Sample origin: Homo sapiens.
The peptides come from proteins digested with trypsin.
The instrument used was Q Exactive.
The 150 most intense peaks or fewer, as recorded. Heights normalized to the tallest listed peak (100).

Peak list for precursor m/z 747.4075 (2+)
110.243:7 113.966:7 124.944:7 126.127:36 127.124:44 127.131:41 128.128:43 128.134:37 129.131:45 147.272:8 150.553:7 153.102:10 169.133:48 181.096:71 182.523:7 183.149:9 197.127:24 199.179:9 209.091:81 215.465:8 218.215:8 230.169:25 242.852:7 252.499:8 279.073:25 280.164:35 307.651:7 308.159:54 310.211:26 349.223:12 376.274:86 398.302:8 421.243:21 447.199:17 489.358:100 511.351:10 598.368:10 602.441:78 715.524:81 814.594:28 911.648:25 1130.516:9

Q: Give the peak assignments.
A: y1 (376.27); y2 (489.36); y3 (602.44); y4 (715.52); y5 (814.59); y6 (911.65); PV-CO internal (169.13); PV internal (197.13); PT(ph) internal (279.07); PVI internal (310.21); cleaved tag (230.17); tag reporter (126.13); tag reporter (127.12); tag reporter (127.13); tag reporter (128.13); tag reporter (128.13); tag reporter (129.13)

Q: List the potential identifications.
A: (ac)-MMPT(ph)PVILLK(tmt) 99%

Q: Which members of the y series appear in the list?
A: y1, y2, y3, y4, y5 and y6.

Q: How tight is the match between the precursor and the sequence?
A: The error is +0.2 ppm, given a calculated m/z of 747.4073.

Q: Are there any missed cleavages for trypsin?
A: Missed sites: 0.